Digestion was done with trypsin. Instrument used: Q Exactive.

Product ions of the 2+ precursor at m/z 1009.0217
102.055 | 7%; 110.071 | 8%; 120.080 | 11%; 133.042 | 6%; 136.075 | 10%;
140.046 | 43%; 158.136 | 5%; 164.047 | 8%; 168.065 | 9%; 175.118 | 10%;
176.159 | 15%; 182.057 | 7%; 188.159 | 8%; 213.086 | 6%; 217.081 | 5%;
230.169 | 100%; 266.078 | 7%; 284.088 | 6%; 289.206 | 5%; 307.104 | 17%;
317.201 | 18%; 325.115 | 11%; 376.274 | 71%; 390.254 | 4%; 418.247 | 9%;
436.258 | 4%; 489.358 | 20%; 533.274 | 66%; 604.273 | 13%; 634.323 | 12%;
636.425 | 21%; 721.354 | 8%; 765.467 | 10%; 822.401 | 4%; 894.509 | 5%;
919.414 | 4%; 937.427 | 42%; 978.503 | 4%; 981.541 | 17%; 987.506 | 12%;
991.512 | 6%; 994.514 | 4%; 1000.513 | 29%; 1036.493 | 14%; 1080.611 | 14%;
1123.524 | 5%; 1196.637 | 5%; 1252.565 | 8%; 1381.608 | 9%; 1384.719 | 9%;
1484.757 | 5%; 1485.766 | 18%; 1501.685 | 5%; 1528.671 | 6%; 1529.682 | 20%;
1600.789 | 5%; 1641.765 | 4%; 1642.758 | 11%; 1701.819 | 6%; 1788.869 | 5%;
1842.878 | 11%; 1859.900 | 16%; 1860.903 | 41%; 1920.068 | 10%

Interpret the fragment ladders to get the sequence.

Precursor (2+) at m/z 1009.0217: neutral mass 2016.029 Da.

Beginning at water plus a proton (19.018), read the y ions from the C-terminus:
y1 376.274: +357.256 = K(+229.16)
y2 489.358: +113.084 = L/I
y3 636.425: +147.067 = F
y4 765.467: +129.042 = E
y5 894.509: +129.042 = E
y6 981.541: +87.032 = S
y7 1080.611: +99.070 = V
y? 1484.757: +404.146 = a gap that this step does not resolve
Spacing between the final y ion and MH+: 532.28 = a gap that this step does not resolve

b series (read from the N-terminus; start 1.007, a proton):
b1 317.201: +316.194 = S with the terminal +229.16
b2 418.247: +101.046 = T
b3 533.274: +115.027 = D
b4 634.323: +101.049 = T
b5 721.354: +87.031 = S
b6 822.401: +101.047 = T
b7 937.427: +115.026 = D
b8 1036.493: +99.066 = V
b9 1123.524: +87.031 = S
b10 1252.565: +129.041 = E
b11 1381.608: +129.043 = E
b12 1528.671: +147.063 = F
b13 1641.765: +113.094 = L/I
Gap from the last b ion to MH+ - H2O: 357.26 = K(+229.16)

[+229.1629]-STDTSTDVSEEFIK[+229.1629] is the matched peptide, and its calculated mass is 2016.030 Da. The ladders do not distinguish L from I.

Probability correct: 0.99
Peak annotations: 376.274: y(1), 489.358: y(2), 636.425: y(3), 765.467: y(4), 894.509: y(5), 981.541: y(6), 1080.611: y(7), 1484.757: y(11), 317.201: b(1), 418.247: b(2), 533.274: b(3), 634.323: b(4), 721.354: b(5), 822.401: b(6), 937.427: b(7), 1036.493: b(8), 1123.524: b(9), 1252.565: b(10), 1381.608: b(11), 1528.671: b(12), 1641.765: b(13), 919.414: b(7)-H2O, 289.206: a(1), 390.254: a(2), 1000.513: parent-NH3++, 217.081: internal TD, 102.055: Imm-E, 120.080: Imm-F, 230.169: cleaved tag